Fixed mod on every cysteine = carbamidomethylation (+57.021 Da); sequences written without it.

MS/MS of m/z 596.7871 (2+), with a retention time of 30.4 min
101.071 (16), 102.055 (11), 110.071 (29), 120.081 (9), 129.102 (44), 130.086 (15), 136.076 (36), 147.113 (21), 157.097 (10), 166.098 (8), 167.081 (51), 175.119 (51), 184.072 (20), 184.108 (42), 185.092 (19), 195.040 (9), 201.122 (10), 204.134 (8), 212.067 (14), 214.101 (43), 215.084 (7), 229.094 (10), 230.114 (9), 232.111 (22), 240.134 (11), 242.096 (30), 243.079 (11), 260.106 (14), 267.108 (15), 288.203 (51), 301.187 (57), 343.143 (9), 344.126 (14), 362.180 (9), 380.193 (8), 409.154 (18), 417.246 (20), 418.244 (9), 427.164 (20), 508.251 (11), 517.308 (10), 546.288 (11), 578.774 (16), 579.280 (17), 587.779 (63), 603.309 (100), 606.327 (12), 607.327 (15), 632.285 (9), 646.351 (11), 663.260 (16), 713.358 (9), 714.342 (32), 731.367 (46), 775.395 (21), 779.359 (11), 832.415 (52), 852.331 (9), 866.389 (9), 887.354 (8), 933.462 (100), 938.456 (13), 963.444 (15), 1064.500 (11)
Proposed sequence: QMTTQGEELR (very high)
Matched intensity: 48%
Bond coverage: 9 of 9
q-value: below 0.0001
Protein's organism: Homo sapiens
Neutral mass: 1191.560 Da
Residues whose order the peaks leave open: none
Peak annotations:
101.071 16 a1+
102.055 11 immonium E
110.071 29 ?
120.081 9 ?
129.102 44 ?
130.086 15 ?
136.076 36 ?
147.113 21 ?
157.097 10 ?
166.098 8 ?
167.081 51 ?
175.119 51 y1+
184.072 20 ?
184.108 42 ?
185.092 19 ?
195.040 9 ?
201.122 10 ?
204.134 8 ?
212.067 14 ?
214.101 43 ?
215.084 7 ?
229.094 10 ?
230.114 9 internal TQ
232.111 22 a2+
240.134 11 ?
242.096 30 b2-H2O+
243.079 11 b2-NH3+
260.106 14 b2+
267.108 15 ?
288.203 51 y2+
301.187 57 ?
343.143 9 b3-H2O+
344.126 14 b3-NH3+
362.180 9 ?
380.193 8 ?
409.154 18 ?
417.246 20 y3+
418.244 9 ?
427.164 20 ?
508.251 11 ?
517.308 10 ?
546.288 11 y4+
578.774 16 ?
579.280 17 ?
587.779 63 prec-H2O++
603.309 100 y5+
606.327 12 ?
607.327 15 ?
632.285 9 ?
646.351 11 ?
663.260 16 ?
713.358 9 y6-H2O+
714.342 32 y6-NH3+
731.367 46 y6+
775.395 21 ?
779.359 11 ?
832.415 52 y7+
852.331 9 ?
866.389 9 ?
887.354 8 b8-H2O+
933.462 100 y8+
938.456 13 ?
963.444 15 ?
1064.500 11 y9+
Likely interfering peptide: HELQANCYEEVKDR [z=3] - b2+ at 267.11, b3+ at 380.19, y3+ at 418.24, b4+ at 508.25, y4+ at 517.31, y5+ at 646.35, y6+ at 775.40, y7+ at 938.46

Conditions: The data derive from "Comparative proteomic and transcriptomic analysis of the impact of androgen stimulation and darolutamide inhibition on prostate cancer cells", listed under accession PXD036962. The sample was obtained from Homo sapiens. Conditions of this sample: strain: VCaP; material: prostate cancer cell line. The protease here was trypsin. The instrument in this experiment was Q Exactive Plus; ions were fragmented by HCD.